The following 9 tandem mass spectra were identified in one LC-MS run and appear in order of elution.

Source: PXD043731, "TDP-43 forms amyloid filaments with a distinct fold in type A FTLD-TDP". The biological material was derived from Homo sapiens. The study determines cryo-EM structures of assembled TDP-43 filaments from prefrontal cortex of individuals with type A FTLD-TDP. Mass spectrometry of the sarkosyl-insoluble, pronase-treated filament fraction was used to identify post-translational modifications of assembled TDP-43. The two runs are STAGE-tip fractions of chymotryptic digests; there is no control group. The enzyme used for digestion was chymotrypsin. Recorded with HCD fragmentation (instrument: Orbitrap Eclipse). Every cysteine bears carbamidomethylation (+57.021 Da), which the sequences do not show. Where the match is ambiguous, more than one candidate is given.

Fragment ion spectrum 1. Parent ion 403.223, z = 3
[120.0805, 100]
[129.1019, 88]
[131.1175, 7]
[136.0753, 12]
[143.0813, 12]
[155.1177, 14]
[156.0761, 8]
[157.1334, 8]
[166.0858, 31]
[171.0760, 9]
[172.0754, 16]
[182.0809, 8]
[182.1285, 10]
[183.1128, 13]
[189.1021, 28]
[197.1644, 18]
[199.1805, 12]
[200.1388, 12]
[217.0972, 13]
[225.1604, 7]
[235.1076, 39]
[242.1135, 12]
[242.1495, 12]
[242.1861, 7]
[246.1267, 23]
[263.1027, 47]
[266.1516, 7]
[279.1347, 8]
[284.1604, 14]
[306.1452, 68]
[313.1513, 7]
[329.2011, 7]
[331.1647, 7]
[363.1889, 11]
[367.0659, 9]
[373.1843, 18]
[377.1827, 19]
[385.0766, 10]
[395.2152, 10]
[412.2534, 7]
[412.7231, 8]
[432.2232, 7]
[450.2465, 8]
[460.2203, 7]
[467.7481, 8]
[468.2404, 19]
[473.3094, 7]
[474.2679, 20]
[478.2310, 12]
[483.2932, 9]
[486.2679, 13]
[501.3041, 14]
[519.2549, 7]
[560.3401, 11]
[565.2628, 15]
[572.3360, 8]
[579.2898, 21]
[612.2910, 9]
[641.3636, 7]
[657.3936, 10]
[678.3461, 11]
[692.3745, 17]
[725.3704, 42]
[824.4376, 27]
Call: AALQVGGHGERL (prob. 0.90)
Precursor neutral mass: 1206.647 Da
Assignments:
| m/z | ion |
|---|---|
| 725.37 | y7 |
| 824.44 | y8 |
| 474.27 | y4 |
| 468.24 | y9-NH3^2 |
| 143.08 | b2 |
| 363.19 | y7^2 |
| 483.29 | b5 |
| 467.75 | y9-H2O^2 |
| 412.72 | y8^2 |

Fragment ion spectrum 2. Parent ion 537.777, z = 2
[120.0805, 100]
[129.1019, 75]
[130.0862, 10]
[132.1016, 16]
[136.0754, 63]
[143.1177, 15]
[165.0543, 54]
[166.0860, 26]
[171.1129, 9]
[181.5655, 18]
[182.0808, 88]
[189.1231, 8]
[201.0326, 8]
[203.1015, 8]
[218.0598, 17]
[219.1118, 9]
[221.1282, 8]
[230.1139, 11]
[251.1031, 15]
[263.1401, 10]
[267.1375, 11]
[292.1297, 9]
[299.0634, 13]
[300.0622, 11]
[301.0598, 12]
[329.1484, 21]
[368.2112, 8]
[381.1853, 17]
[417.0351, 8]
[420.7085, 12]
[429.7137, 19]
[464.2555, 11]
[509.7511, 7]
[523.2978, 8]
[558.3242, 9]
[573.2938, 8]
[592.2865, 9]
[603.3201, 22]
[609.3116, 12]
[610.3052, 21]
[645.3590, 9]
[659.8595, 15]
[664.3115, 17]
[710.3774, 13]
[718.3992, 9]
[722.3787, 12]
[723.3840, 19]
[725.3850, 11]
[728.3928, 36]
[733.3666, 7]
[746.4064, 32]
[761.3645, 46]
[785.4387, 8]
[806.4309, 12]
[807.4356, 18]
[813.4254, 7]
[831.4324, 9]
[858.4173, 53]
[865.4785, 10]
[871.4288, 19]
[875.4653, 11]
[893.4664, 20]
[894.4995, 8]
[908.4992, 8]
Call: KLTQSSTFY (prob. 0.99)
Precursor neutral mass: 1073.539 Da
Assignments:
| m/z | ion |
|---|---|
| 120.08 | imm(F) |
| 182.08 | y1 |
| 136.08 | imm(Y) |
| 728.39 | b7-H2O |
| 746.41 | b7 |
| 329.15 | y2 |
| 893.47 | b8 |
| 875.47 | b8-H2O |
| 865.48 | a8 |
| 645.36 | b6 |
| 558.32 | b5 |

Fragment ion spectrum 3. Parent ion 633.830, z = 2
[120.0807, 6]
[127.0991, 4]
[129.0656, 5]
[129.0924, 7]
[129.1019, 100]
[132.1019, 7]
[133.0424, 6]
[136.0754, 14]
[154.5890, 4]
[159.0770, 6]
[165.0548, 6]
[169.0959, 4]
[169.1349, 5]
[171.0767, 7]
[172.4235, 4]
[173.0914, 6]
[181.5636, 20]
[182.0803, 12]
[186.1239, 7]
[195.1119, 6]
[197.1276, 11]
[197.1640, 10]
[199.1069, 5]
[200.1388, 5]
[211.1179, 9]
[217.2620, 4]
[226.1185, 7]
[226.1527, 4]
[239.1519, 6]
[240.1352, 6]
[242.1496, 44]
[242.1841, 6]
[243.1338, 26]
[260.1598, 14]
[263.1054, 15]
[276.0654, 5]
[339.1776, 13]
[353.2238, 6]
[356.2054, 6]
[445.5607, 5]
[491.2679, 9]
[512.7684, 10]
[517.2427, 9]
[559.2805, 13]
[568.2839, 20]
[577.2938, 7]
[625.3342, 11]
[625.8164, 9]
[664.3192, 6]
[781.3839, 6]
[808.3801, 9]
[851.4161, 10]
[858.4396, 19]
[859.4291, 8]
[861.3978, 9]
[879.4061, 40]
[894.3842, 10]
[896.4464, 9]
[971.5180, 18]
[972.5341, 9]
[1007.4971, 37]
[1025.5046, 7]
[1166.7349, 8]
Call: KLCDFGSAKQL (prob. 0.99)
Precursor neutral mass: 1265.645 Da
Assignments:
| m/z | ion |
|---|---|
| 242.15 | y2-H2O |
| 879.41 | b8 |
| 1007.50 | b9 |
| 243.13 | y2-NH3 |
| 568.28 | b10^2 |
| 260.16 | y2 |
| 559.28 | b10-H2O^2 |
| 517.24 | b4 |
| 808.38 | b7 |
| 861.40 | b8-H2O |
| 132.10 | y1 |
| 664.32 | b5 |
| 133.04 | imm(C(cam)) |
| 242.18 | b2 |
| 120.08 | imm(F) |

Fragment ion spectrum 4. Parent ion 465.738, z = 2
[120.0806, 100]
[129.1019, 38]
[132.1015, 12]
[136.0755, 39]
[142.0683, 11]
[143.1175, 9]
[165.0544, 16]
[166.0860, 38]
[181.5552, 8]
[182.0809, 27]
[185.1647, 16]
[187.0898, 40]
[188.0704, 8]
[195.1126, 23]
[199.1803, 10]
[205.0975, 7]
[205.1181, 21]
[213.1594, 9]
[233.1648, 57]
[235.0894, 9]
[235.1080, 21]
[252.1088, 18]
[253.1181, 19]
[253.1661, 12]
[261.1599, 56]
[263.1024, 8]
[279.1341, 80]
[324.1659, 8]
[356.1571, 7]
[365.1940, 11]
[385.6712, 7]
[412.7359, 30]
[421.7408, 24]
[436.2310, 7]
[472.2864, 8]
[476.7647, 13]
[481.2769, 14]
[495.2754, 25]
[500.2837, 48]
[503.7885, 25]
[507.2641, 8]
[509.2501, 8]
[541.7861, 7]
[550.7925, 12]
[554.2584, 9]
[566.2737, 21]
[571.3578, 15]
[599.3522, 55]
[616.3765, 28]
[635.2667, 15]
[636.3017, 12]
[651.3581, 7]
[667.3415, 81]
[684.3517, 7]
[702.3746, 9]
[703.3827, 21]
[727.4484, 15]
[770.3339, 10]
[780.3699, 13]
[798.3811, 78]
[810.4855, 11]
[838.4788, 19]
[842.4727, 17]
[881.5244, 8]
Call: NHLAAELY (prob. 0.90)
Precursor neutral mass: 929.461 Da
Assignments:
| m/z | ion |
|---|---|
| 136.08 | imm(Y) |
| 182.08 | y1 |
| 566.27 | y5 |
| 252.11 | b2 |
| 636.30 | b6 |
| 365.19 | b3 |
| 507.26 | b5 |
| 436.23 | b4 |

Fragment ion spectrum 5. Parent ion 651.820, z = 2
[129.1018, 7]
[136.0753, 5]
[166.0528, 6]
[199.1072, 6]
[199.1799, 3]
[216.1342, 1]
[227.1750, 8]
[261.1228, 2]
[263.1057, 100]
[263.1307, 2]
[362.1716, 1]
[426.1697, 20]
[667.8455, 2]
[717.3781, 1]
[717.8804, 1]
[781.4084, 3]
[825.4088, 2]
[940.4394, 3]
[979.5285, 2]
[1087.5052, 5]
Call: SKFDSERSISF (prob. 0.90)
Precursor neutral mass: 1301.625 Da
Assignments:
| m/z | ion |
|---|---|
| 199.11 | b2-NH3 |
| 1087.51 | y9 |
| 940.44 | y8 |
| 825.41 | y7 |
| 216.13 | b2 |

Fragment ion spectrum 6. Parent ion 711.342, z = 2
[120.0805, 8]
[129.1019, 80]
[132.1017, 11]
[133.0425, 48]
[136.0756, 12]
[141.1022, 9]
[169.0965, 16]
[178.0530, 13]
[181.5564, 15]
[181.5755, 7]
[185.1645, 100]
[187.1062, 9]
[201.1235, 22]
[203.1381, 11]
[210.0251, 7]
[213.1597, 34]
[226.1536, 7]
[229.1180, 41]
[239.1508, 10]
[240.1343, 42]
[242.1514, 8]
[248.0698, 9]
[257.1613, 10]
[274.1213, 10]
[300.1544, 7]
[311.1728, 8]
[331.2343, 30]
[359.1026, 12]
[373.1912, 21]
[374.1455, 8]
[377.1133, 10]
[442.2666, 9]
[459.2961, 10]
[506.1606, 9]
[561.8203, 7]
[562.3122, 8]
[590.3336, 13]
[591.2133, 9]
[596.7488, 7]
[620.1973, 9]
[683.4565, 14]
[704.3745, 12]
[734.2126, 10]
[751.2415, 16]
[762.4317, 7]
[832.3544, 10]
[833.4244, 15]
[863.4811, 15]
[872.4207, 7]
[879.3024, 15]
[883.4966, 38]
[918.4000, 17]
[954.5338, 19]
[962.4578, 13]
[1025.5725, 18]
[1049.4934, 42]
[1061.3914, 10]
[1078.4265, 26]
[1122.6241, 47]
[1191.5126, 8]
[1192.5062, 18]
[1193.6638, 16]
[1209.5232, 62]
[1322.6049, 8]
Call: VLCSEENMQKAL (prob. 0.99)
Precursor neutral mass: 1420.669 Da
Assignments:
| m/z | ion |
|---|---|
| 185.16 | a2 |
| 1209.52 | y10 |
| 133.04 | imm(C(cam)) |
| 1049.49 | y9 |
| 213.16 | b2 |
| 331.23 | y3 |
| 373.19 | b3 |
| 1192.51 | y10-NH3 |
| 833.42 | y7 |
| 962.46 | y8 |
| 590.33 | y5 |
| 704.37 | y6 |
| 359.10 | internal CSE-H2O |
| 203.14 | y2 |
| 132.10 | y1 |
| 459.30 | y4 |
| 377.11 | internal CSE |
| 832.35 | b7 |
| 442.27 | y4-NH3 |
| 1191.51 | y10-H2O |
| 1322.60 | y11 |
| 596.75 | y10-NH3^2 |

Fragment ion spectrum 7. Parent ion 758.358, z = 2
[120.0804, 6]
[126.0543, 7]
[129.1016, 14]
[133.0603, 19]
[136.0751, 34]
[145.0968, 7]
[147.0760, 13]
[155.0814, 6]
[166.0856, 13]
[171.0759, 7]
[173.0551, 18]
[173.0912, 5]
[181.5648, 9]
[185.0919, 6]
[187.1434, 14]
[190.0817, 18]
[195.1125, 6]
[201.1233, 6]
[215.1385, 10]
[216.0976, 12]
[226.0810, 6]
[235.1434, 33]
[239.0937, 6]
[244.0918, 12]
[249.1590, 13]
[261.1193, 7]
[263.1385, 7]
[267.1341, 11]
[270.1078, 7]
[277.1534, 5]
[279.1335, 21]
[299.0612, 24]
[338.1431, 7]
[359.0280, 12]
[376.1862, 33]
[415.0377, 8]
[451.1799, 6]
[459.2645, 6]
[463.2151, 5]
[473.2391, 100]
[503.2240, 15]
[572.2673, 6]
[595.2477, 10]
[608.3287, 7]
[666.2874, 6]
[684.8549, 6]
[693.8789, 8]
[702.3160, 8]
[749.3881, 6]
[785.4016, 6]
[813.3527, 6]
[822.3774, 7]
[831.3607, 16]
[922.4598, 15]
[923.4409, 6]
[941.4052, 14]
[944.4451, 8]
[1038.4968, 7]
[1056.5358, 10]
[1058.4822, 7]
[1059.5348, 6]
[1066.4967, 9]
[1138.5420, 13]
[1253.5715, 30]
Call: LTNENIEQAHEAF (prob. 0.90)
Precursor neutral mass: 1514.701 Da
Assignments:
| m/z | ion |
|---|---|
| 831.36 | y7 |
| 503.22 | y4 |
| 187.14 | a2 |
| 166.09 | y1 |
| 215.14 | b2 |
| 702.32 | y6 |
| 944.45 | y8 |
| 1058.48 | y9 |
| 120.08 | imm(F) |
| 572.27 | b5 |
| 813.35 | y7-H2O |

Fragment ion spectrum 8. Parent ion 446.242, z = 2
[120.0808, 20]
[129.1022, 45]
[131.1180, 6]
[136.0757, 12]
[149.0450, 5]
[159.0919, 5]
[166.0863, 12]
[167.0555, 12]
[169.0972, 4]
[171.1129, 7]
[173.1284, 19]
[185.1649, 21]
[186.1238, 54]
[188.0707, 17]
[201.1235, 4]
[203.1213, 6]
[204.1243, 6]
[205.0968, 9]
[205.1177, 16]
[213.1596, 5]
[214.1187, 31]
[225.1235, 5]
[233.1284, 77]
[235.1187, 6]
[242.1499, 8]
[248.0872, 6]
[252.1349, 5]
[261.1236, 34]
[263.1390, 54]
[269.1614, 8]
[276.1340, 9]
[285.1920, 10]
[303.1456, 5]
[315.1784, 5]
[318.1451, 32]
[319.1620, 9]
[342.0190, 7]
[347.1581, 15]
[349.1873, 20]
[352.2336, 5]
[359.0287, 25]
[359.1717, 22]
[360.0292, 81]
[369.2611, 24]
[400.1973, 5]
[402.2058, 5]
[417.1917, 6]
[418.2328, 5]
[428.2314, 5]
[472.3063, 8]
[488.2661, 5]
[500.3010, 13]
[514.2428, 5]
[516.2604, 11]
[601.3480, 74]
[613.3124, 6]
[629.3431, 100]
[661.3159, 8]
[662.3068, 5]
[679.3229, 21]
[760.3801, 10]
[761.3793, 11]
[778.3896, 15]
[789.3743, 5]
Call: LVRMEPF (prob. 0.99)
Precursor neutral mass: 890.469 Da
Assignments:
| m/z | ion |
|---|---|
| 629.34 | b5 |
| 601.35 | a5 |
| 263.14 | y2 |
| 369.26 | b3 |
| 185.16 | a2 |
| 679.32 | y5 |
| 120.08 | imm(F) |
| 778.39 | y6 |
| 500.30 | b4 |
| 166.09 | y1 |
| 516.26 | internal VRME |
| 760.38 | y6-H2O |
| 661.32 | y5-H2O |
| 472.31 | a4 |
| 417.19 | internal RME |
| 514.24 | internal RMEP |
| 352.23 | b3-NH3 |
| 213.16 | b2 |
| 315.18 | b5^2 |

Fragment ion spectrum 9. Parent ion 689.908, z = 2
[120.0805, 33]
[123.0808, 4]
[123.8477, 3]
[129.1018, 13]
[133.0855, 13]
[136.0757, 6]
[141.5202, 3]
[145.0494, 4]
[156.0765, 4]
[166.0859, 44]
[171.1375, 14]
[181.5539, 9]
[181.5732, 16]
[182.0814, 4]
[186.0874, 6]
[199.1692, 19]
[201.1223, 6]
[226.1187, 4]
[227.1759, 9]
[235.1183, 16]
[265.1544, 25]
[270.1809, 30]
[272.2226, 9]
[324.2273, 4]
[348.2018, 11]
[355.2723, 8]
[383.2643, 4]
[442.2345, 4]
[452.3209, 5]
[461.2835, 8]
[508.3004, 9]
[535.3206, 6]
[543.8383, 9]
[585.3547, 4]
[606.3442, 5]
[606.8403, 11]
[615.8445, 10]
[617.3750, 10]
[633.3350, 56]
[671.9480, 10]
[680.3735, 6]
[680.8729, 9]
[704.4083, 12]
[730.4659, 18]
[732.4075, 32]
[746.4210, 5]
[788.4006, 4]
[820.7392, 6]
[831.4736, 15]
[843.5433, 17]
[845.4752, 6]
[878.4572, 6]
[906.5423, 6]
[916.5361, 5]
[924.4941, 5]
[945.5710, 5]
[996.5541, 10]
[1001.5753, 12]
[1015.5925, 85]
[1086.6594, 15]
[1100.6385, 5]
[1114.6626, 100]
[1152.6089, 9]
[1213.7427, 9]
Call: VGLIPHLLGDVVF (prob. 0.99)
Precursor neutral mass: 1377.801 Da
Assignments:
| m/z | ion |
|---|---|
| 1114.66 | b11 |
| 1015.59 | b10 |
| 633.34 | internal PHLLGD |
| 166.09 | y1 |
| 120.08 | imm(F) |
| 270.18 | b3 |
| 265.15 | y2 |
| 730.47 | b7 |
| 843.54 | b8 |
| 235.12 | internal PH |
| 1086.66 | a11 |
| 129.10 | a2 |
| 348.20 | internal IPH |
| 996.55 | y9 |
| 617.38 | b6 |
| 508.30 | b10^2 |
| 227.18 | internal LI |
| 461.28 | internal LIPH |
| 355.27 | a4 |
| 383.26 | b4 |
| 324.23 | internal LIP |